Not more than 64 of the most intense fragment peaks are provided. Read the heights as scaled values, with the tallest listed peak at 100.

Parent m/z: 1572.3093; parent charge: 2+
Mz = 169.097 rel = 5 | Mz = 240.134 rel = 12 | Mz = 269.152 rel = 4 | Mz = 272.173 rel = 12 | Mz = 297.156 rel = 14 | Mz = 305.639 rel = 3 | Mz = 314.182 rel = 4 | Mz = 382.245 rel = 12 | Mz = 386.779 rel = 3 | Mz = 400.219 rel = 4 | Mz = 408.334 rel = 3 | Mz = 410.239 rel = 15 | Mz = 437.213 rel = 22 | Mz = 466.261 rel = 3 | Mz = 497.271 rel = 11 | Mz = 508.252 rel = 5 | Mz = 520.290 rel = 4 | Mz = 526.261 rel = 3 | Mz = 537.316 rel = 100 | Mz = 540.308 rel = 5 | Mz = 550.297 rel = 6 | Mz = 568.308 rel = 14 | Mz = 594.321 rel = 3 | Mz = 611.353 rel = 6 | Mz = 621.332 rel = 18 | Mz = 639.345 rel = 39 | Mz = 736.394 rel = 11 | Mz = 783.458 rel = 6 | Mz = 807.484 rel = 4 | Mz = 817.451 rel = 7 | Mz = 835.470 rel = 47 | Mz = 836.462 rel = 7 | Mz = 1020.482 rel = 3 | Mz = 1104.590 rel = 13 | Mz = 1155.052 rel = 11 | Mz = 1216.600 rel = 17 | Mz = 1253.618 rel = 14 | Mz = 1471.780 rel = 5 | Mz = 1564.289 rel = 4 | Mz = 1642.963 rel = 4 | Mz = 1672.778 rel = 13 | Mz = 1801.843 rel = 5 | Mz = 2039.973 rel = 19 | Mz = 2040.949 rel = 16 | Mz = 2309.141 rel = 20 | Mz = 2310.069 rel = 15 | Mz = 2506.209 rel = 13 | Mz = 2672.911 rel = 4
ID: PAAGLSAAPVPTAPAAGAPLMDFGNDFVPPAPR
How sure: high
Modifications: none | Molecular formula: C143H219N37O41S | Theoretical neutral mass: 3142.5910 Da | Bond coverage: 15 of 32 | From protein: Reticulon-4 (RTN4, Q9NQC3) | Species: Homo sapiens | Precursor neutral mass: 3142.604 Da
Ions assigned:
ion	m/z
b2	169.097
b3	240.134
y2	272.173
b4	297.156
a5	382.245
b5	410.239
b6	497.271
y5-NH3	520.290
y5	537.316
b7-H2O	550.297
b7	568.308
a8	611.353
b8-H2O	621.332
b8	639.345
b9	736.394
y7	783.458
b10-H2O	817.451
b10	835.470
b13	1104.590
y23++	1155.052
y11	1216.600
b18	1471.780
y20	2039.973
y23	2309.141

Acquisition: Organism(s): Homo sapiens. Conditions of this sample: material: colorectal tissue, microdissected cells (FFPE); clinical group: adenoma. Protease for the digest: trypsin. Note that fragmentation was by HCD.